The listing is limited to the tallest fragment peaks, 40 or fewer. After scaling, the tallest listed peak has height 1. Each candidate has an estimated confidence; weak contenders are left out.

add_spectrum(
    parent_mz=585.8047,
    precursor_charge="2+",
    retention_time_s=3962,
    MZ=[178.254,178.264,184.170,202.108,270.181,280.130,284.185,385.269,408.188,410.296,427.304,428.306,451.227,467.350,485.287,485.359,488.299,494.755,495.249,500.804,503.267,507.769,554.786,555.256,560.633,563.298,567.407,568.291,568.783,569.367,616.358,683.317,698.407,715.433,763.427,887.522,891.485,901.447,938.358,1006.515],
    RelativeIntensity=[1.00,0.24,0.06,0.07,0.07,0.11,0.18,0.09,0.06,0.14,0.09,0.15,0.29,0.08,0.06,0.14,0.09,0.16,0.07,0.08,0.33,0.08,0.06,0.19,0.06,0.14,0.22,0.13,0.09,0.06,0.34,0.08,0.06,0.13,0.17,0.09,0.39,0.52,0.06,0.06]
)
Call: ARIFQFQNF 99%
Modifications: none
Chemical formula: C56H79N15O13
Intensity explained: 30%
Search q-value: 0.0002
Protein match: Pre-rRNA-processing protein TSR1 homolog (TSR1, Q2NL82)
Neutral mass: 1169.595 Da
Assigned peaks: 280.130 y2, 408.188 y3, 488.299 b4, 494.755 b8-NH3++, 503.267 b8++, 555.256 y4, 616.358 b5, 683.317 y5, 763.427 b6, 891.485 b7

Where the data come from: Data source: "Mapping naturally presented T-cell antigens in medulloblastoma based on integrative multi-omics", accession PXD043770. Organism of origin: Homo sapiens. Recorded for this sample: material: brain tumor tissue; clinical group: medulloblastoma; extract: HLA class I immunoprecipitation (W6/32). The peptides went into the measurement without being digested by a protease. Instrument: Orbitrap Fusion Lumos; fragmentation: CID.